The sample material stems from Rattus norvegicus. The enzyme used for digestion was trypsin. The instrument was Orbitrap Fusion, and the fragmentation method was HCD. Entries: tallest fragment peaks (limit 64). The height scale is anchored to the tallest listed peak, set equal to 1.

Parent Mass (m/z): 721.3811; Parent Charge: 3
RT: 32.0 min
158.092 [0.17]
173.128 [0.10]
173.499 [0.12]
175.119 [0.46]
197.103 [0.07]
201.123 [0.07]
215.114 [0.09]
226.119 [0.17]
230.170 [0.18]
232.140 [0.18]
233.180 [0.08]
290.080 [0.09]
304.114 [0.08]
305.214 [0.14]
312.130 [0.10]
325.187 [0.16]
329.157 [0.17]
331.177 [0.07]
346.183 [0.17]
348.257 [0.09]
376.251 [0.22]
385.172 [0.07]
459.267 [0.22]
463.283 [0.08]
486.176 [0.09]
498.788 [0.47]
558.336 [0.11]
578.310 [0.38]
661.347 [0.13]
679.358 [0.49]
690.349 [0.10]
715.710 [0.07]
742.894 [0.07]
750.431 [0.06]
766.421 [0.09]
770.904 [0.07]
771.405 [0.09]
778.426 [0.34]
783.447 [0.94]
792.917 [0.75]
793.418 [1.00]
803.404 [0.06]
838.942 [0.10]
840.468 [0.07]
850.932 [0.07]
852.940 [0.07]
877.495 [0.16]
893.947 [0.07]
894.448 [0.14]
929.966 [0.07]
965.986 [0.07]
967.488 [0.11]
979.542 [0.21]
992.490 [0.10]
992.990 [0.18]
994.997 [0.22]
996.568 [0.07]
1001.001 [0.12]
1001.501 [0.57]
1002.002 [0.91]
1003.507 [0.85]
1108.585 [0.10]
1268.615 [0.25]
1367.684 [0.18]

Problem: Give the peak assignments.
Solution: y1-NH3 158.092, int TV-CO 173.128, y1 175.119, int TV 201.123, y2-NH3 215.114, int PQ 226.119, y2 232.140, int C[Carbamidomethyl]E 290.080, int SDT 304.114, intact tag 305.214, int PQV 325.187, y3-NH3 329.157, y3 346.183, a1 348.257, b1 376.251, y4 459.267, b2 463.283, y9++ 498.788, y5 558.336, b3 578.310, b4-H2O 661.347, b4 679.358, b10++ 690.349, precursor-NH3+++ 715.710, a5 750.431, y7-NH3 766.421, b5 778.426, y7 783.447, y14++ 792.917, y14++ iso1 793.418, b6 877.495, y16++ 893.947, y16++ iso1 894.448, y9-NH3 979.542, y9 996.568, y10-NH3 1108.585, y11-NH3 1268.615, y12-NH3 1367.684

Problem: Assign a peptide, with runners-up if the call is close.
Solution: [TMTpro]-ASDTVVC[Carbamidomethyl]EGRPQVLNGR (confident, 99%)

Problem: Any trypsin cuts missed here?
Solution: Zero missed sites.